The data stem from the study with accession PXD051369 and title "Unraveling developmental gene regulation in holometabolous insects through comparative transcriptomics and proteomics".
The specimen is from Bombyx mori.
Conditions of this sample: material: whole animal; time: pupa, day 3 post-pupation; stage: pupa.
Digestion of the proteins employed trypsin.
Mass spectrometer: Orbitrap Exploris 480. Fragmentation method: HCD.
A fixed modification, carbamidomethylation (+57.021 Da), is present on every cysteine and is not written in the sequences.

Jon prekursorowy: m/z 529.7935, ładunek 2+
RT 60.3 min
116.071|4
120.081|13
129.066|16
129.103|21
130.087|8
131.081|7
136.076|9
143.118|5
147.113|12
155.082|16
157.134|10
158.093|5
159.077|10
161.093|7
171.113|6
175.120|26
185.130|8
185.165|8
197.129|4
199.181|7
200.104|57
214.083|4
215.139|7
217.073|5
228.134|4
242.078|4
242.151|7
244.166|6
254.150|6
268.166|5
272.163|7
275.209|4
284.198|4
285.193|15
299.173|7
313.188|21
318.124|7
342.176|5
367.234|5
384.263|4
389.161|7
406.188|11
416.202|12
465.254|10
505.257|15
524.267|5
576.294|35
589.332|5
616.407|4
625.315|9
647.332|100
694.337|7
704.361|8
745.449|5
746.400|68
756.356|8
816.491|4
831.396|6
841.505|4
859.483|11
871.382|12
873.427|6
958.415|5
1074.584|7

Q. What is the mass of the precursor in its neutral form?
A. 1057.572 Da; that is (m/z − 1.00728) times 2.

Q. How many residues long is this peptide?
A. Residue count: 11.

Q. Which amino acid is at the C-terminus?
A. Arginine (R).

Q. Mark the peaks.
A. 175.12 -> y1; 406.19 -> y3; 505.26 -> y4; 576.29 -> y5; 647.33 -> y6; 746.40 -> y7; 859.48 -> y8; 129.07 -> b2; 200.10 -> b3; 313.19 -> b4; 158.09 -> y1-NH3; 318.12 -> y2-NH3; 389.16 -> y3-NH3; 285.19 -> a4; 143.12 -> internal VA-CO; 157.13 -> internal AL-CO; 171.11 -> internal VA; 185.13 -> internal AL; 242.15 -> internal VAA; 284.20 -> internal ALV

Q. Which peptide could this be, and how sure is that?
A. GAALVAAVACR
How sure: near certain, 99%
Another precursor seems to contribute: TGLLEGGGSAEVELKK, 3+, precursor 529.96. Ions: 147.11 -> y1; 159.08 -> b2; 272.16 -> b3; 275.21 -> y2; 616.41 -> y5; 745.45 -> y6; 816.49 -> y7; 1074.58 -> y11